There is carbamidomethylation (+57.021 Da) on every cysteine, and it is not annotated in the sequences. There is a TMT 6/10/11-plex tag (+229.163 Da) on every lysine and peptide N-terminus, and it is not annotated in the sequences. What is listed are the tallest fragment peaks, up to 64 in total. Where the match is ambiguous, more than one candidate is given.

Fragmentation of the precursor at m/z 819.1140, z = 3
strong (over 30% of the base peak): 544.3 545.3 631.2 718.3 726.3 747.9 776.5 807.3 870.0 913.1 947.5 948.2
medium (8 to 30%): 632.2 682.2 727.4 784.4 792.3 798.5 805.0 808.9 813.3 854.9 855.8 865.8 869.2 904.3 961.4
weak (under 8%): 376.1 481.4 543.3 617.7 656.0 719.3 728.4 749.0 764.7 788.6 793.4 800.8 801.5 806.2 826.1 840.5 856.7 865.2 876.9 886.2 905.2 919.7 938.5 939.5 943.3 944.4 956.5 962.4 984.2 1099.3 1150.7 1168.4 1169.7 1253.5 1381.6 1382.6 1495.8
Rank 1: LGVAGVPEDGEQLGWSSPAK, near certain
Matched intensity: 58% | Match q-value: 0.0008 | Protein match: Tyrosine-protein kinase ABL2 (Abl2, Q4JIM5) | Species: Mus musculus | Residues the ladder does not order: L1-V6, P7-E11, P18-A19
Annotated peaks:
376.1	y1 +K
544.3	y3 +PA
631.2	y4 +S
718.3	y5 +S
904.3	y6 +W
961.4	y7 +G
865.8	y14 2+
726.3	b6
1253.5	b11
1381.6	b12 +Q
747.9	b13 2+ +L
776.5	b14 2+ +G
869.2	b15 2+ +W
913.1	b16 2+ +S
956.5	b17 2+ +S
944.4	y7-NH3
682.2	b12-H2O 2+
947.5	b17-H2O 2+
813.3	parent-H2O 3+
545.3	y3 isotope
632.2	y4 isotope
719.3	y5 isotope
727.4	b6 isotope
905.2	y6 isotope
962.4	y7 isotope
1382.6	b12 isotope

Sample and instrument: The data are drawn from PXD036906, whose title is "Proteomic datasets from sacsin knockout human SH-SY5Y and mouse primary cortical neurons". Species: Mus musculus. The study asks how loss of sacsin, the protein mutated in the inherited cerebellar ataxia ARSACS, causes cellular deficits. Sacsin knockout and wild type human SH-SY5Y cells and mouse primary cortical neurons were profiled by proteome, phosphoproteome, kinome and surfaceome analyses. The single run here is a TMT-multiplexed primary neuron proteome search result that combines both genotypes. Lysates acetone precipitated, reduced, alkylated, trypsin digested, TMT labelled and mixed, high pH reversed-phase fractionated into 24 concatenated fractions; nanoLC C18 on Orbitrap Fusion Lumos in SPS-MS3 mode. Proteins were cut into peptides with trypsin. The peptide ions were fragmented by CID. Fragment tolerance: 0.5 m/z.